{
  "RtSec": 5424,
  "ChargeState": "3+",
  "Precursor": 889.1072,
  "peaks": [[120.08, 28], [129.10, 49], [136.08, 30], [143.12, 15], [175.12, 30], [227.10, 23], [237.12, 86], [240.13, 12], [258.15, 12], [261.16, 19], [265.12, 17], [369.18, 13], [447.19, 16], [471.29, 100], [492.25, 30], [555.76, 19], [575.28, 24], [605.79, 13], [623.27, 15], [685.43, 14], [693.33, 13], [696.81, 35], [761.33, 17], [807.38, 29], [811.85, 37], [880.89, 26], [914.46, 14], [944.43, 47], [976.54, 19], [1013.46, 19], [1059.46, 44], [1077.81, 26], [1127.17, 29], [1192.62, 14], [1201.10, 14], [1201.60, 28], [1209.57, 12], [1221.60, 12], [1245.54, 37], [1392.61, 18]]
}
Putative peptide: TYPEGYKPPDDPISEYQTIPLNK (90%)
PTMs: none; Formula: C122H181N27O40; Monoisotopic mass: 2664.2959 Da; Precursor error: +1.4 ppm; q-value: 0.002
Explained peaks: 129.10 -> y1-H2O, 136.08 -> Y immonium, 237.12 -> a2, 261.16 -> y2, 265.12 -> b2, 447.19 -> internal YPEG, 471.29 -> y4, 575.28 -> internal PEGYK, 623.27 -> b11-H2O++, 685.43 -> y6, 976.54 -> y8, 1192.62 -> y10, 1201.10 -> y21++, 1201.60 -> y21++ M+1, 1245.54 -> b11-H2O

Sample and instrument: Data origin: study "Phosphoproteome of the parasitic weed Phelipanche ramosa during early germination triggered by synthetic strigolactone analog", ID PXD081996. Experimental condition: organism: Phelipanche ramosa; material: seeds. Proteins were proteolysed with trypsin. Precursors were fragmented using HCD; instrument: Orbitrap Exploris 240.